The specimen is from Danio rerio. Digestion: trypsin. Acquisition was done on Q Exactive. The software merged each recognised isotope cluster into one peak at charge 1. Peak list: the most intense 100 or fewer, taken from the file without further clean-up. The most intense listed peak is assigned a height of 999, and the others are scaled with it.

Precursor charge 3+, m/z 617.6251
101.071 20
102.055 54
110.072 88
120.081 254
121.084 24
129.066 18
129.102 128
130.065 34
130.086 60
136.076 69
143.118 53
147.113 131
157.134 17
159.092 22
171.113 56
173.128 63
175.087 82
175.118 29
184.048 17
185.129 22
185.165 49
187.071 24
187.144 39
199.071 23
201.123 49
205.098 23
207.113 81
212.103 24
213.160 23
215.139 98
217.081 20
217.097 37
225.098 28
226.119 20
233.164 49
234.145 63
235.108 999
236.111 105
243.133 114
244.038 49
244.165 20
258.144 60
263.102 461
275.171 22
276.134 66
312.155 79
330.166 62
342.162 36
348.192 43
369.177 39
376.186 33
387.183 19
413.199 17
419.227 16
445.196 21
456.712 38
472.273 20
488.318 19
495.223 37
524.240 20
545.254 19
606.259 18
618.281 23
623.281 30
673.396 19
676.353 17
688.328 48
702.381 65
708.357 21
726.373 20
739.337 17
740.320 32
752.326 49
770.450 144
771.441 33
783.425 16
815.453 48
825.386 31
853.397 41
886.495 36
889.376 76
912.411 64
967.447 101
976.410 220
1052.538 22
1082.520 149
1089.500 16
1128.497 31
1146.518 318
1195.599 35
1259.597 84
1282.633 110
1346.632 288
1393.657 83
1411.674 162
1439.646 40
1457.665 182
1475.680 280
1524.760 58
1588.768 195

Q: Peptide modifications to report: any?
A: Yes, modified as follows: oxidation on M14.

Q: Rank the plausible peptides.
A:
#1 DFIESLGLSHEQNM(+15.99)SK, probability 0.99

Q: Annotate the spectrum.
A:
- immonium Q, 101.071
- immonium E, 102.055
- immonium H, 110.072
- immonium F, 120.081
- immonium F isotope, 121.084
- y1-18, 129.102
- y1-17, 130.086
- int. LG-28, 143.118
- y1, 147.113
- int. LG, 171.113
- int. SL-28, 173.128
- int. ES-18, 199.071
- int. SL, 201.123
- int. IE-28, 215.139
- int. ES, 217.081
- int. SH, 225.098
- y2, 234.145
- a2, 235.108
- a2 isotope, 236.111
- int. IE, 243.133
- int. SLG, 258.144
- b2, 263.102
- int. IES-18, 312.155
- int. IES, 330.166
- a3, 348.192
- b3, 376.186
- y7-64^2+, 413.199
- y7^2+, 445.196
- y4, 495.223
- y9^2+, 545.254
- y5-17, 606.259
- y5, 623.281
- y6-64, 688.328
- y6, 752.326
- y7-64, 825.386
- y7, 889.376
- y8-64, 912.411
- y8, 976.410
- y10-64, 1082.520
- y9, 1089.500
- y10-18, 1128.497
- y10, 1146.518
- y11-64, 1195.599
- y11, 1259.597
- y12-64, 1282.633
- y12, 1346.632
- y13-64, 1411.674
- y13-18, 1457.665
- y13, 1475.680
- y14-64, 1524.760
- y14, 1588.768